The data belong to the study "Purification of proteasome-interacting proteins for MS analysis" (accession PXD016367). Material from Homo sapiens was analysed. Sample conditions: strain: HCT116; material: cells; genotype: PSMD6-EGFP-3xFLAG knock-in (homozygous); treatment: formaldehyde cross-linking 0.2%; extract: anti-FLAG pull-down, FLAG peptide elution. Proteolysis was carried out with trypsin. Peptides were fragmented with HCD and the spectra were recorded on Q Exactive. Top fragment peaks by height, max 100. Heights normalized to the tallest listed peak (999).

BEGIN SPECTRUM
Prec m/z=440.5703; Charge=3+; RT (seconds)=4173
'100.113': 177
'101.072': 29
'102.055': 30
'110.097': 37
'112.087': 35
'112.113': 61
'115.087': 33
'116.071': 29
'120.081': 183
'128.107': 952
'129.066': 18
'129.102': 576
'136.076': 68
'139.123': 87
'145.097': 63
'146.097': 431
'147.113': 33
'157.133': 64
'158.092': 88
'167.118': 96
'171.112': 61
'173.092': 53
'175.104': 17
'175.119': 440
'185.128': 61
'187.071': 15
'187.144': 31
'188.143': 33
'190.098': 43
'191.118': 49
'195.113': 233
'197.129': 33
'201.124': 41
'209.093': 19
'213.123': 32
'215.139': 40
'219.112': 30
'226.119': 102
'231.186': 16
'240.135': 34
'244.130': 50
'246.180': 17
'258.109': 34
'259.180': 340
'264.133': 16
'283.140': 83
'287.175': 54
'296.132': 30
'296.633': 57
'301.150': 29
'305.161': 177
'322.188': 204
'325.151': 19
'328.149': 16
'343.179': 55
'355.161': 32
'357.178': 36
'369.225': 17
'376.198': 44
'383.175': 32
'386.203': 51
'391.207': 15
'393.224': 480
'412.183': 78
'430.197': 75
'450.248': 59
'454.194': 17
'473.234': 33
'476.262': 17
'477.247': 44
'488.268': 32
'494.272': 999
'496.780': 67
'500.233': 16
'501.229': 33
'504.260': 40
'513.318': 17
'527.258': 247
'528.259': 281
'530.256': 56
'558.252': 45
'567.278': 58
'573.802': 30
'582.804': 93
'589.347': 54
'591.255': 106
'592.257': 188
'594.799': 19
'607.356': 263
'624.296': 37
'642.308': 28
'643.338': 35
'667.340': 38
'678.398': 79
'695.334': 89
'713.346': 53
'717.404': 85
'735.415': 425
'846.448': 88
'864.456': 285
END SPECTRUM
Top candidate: (ac)-IGDKEGALTAFR (probable, 90%)
Modifications: acetylation on the N-terminus | Formula: C58H94N16O19 | Monoisotopic mass: 1318.6881 Da | Explained intensity: 61% | Measured neutral mass: 1318.689 Da | Order taken from the database: none
Identified fragments:
| m/z | ion |
|---|---|
| 101.072 | int GA-CO |
| 102.055 | immonium E |
| 112.087 | immonium R-NH3 |
| 120.081 | immonium F |
| 128.107 | a1 |
| 129.066 | int GA |
| 145.097 | int TA-CO |
| 158.092 | y1-NH3 |
| 173.092 | int TA |
| 175.119 | y1 |
| 185.128 | a2 |
| 187.071 | int EG |
| 187.144 | int LT-CO |
| 191.118 | int AF-CO |
| 195.113 | b2-H2O |
| 197.129 | int LT-H2O |
| 213.123 | b2 |
| 215.139 | int LT |
| 219.112 | int AF |
| 244.130 | int DK |
| 258.109 | int EGA |
| 301.150 | int GDK |
| 305.161 | y2-NH3 |
| 322.188 | y2 |
| 328.149 | b3 |
| 357.178 | b7++ |
| 376.198 | y3-NH3 |
| 386.203 | int KEGA |
| 393.224 | y3 |
| 430.197 | int GDKE |
| 476.262 | y4-H2O |
| 477.247 | y4-NH3 |
| 488.268 | y9-NH3++ |
| 494.272 | y4 |
| 496.780 | y9++ |
| 567.278 | b5-H2O |
| 573.802 | y11-H2O++ |
| 582.804 | y11++ |
| 589.347 | y5-H2O |
| 607.356 | y5 |
| 624.296 | b6-H2O |
| 642.308 | b6 |
| 678.398 | y6 |
| 695.334 | b7-H2O |
| 713.346 | b7 |
| 717.404 | y7-H2O |
| 735.415 | y7 |
| 846.448 | y8-H2O |
| 864.456 | y8 |